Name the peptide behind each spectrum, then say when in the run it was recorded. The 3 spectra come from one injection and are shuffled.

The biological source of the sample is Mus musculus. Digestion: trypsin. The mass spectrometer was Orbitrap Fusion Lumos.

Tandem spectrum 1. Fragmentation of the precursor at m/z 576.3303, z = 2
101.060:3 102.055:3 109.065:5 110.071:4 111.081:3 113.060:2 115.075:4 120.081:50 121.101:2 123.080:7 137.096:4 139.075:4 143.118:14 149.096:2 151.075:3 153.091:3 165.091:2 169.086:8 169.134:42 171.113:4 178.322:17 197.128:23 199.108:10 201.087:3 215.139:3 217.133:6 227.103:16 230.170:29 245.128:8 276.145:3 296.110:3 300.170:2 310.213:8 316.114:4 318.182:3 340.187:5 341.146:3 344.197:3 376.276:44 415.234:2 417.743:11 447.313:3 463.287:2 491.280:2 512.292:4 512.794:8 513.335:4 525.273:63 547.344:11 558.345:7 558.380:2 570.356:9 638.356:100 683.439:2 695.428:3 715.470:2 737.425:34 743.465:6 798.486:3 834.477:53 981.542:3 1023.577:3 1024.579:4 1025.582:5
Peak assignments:
ion	m/z
y1+ +K(+229.16)	376.276
y2+ +C(+45.99)	525.273
y3+ +L	638.356
y4+ +V	737.425
y5+ +P	834.477
y5++	417.743
y6+ +F	981.542
y6++	491.280
b2+ +GI	171.113
b3+ +F	318.182
b4+ +P	415.234
b3-H2O+	300.170
a2+	143.118
PV-CO internal	169.134
PV internal	197.128
FP-CO internal	217.133
FP internal	245.128
PVL internal	310.213
FPV internal	344.197
imm F	120.081
cleaved tag	230.170
Match: GIFPVLC(+45.99)K(+229.16) (0.99)
Elution time: 73.9 minutes

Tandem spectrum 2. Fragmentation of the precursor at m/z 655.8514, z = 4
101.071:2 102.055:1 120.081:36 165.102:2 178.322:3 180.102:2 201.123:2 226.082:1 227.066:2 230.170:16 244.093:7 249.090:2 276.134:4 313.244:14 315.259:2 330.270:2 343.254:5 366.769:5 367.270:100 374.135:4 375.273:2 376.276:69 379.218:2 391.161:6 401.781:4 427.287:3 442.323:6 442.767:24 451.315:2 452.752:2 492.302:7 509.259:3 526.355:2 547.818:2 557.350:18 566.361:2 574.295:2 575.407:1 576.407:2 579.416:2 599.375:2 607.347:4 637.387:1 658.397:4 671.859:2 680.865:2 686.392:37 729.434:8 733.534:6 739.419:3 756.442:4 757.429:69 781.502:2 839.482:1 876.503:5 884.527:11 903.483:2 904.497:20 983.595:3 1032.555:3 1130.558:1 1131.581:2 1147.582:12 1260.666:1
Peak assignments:
ion	m/z
y1+ +K(+229.16)	376.276
y2+ +K(+229.16)	733.534
y2++	367.270
y3+ +C(+47.98)	884.527
y3++	442.767
y4+ +V	983.595
y4++	492.302
y6++ +TE	607.347
y7++ +M(+15.99)	680.865
b1+ +(+229.16)-L	343.254
b2+ +V	442.323
b3+ +D	557.350
b4+ +E	686.392
b5+ +A	757.429
b6+ +F	904.497
b7+ +Q	1032.555
b8+ +D	1147.582
b9+ +L	1260.666
y5-H2O++	547.818
y7-H2O++	671.859
b5-H2O+	739.419
b8-NH3+	1130.558
a1+	315.259
a4+	658.397
a5+	729.434
a6+	876.503
QD internal	244.093
M(+15.99)T internal	249.090
FQ internal	276.134
FQD internal	391.161
C(+47.98)K(+229.16) internal	509.259
imm Q	101.071
imm E	102.055
imm F	120.081
cleaved tag	230.170
Match: (+229.16)-LVDEAFQDLM(+15.99)TEVC(+47.98)K(+229.16)K(+229.16) (0.90)
Elution time: 75.9 minutes

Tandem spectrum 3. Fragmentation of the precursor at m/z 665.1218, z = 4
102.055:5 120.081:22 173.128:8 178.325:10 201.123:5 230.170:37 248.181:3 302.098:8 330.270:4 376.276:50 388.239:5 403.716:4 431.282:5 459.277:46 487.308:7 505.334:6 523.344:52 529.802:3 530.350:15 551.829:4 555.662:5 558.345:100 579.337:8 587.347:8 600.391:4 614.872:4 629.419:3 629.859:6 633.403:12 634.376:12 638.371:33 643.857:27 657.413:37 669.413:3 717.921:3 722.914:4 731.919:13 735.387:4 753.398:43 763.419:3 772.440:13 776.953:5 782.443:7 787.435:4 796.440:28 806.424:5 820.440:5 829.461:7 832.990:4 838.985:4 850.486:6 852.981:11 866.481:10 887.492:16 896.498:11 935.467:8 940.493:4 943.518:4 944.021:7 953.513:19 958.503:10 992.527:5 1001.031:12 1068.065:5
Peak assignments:
ion	m/z
y1+ +K(+229.16)	376.276
y2+ +F	523.344
y3+ +D	638.371
y4+ +D	753.398
y5+ +L	866.481
y6+ +S	953.513
y9++ +K(+229.16)EL	776.953
y10++ +F	850.486
y12++ +GE	943.518
y13++ +N(+0.98)	1001.031
b2+ +(+229.16)-GT	388.239
b3+ +A	459.277
b4+ +V	558.345
b5+ +V	657.413
b6+ +N(+0.98)	772.440
b7+ +G	829.461
b8+ +E	958.503
b10++ +FK(+229.16)	731.919
b11++ +E	796.440
b12++ +L	852.981
b13++ +S	896.498
b16++ +LDD	1068.065
y2-H2O+	505.334
y4-H2O+	735.387
y13-NH3++	992.527
b8-H2O+	940.493
b10-H2O++	722.914
b11-H2O++	787.435
b13-H2O++	887.492
a3+	431.282
a4+	530.350
a5+	629.419
LS-CO internal	173.128
LS internal	201.123
N(+0.98)GE internal	302.098
K(+229.16)E internal	487.308
K(+229.16)EL internal	600.391
EFK(+229.16) internal	634.376
EFK(+229.16)E internal	763.419
imm E	102.055
imm F	120.081
cleaved tag	230.170
y12++ 13C	944.021
Match: (+229.16)-GTAVVN(+0.98)GEFK(+229.16)ELSLDDFK(+229.16) (0.99)
Elution time: 70.8 minutes